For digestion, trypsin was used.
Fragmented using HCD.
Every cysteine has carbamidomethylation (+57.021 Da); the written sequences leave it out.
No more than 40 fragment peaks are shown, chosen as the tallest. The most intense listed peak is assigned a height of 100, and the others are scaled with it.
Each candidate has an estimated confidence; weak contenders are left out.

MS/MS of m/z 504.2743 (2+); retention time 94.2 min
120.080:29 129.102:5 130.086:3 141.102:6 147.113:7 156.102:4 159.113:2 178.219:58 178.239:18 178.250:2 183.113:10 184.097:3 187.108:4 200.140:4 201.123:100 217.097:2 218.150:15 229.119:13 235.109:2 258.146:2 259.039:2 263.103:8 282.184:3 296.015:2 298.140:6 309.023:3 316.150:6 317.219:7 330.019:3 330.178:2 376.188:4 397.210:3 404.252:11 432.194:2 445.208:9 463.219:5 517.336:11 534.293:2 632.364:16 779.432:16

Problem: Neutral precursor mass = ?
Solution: By the relation M = (m/z − 1.00728) × 2, M is 1006.534 Da.

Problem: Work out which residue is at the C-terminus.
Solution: Lysine, K.

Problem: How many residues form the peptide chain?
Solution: Residues: 9.

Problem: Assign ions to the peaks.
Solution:
147.113 y1 +K
218.150 y2 +A
317.219 y3 +V
404.252 y4 +S
517.336 y5 +I
632.364 y6 +D
779.432 y7 +F
229.119 b2 +DL
376.188 b3 +F
129.102 y1-H2O
130.086 y1-NH3
200.140 y2-H2O
201.123 a2
159.113 internal-SV-CO
187.108 internal-SV
235.109 internal-FD-CO
258.146 internal-SVA
263.103 internal-FD
298.140 internal-DIS-H2O
316.150 internal-DIS
463.219 internal-FDIS
120.080 immonium F

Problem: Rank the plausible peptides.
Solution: DLFDISVAK [very strong, 99%]

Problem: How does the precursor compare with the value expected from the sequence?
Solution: By calculation the m/z is 504.2740, which means an error of +0.5 ppm.

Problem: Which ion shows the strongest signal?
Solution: The ion observed at m/z 201.123 is a2. It represents the first 2 residues (DL), charge 1+, minus CO.

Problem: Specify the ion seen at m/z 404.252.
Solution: m/z 404.252 corresponds to y4, i.e. the last 4 residues (SVAK), charge 1+.

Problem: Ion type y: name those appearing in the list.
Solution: y1, y2, y3, y4, y5, y6 and y7.